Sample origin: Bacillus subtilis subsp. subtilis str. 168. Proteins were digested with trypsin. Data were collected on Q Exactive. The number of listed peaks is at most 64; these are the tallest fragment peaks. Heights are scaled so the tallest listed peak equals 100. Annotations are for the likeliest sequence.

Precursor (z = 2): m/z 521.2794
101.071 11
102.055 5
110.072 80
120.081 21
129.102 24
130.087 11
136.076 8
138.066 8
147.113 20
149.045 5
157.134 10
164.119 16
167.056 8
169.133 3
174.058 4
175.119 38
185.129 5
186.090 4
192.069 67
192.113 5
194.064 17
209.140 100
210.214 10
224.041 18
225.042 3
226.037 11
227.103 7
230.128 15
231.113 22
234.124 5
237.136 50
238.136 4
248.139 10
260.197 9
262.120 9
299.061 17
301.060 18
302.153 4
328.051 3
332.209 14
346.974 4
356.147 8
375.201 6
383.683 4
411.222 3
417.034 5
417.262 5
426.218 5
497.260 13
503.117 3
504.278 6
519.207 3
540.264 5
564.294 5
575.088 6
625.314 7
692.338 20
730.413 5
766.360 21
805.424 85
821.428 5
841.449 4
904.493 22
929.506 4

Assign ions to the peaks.
immonium H 110.072, y1 175.119, a2 209.140, b2 237.136, int IGM 302.153, b3-H2O 332.209, y4 504.278, y6 692.338, y7 805.424, y8 904.493

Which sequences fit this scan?
HVIGMITDR (99%)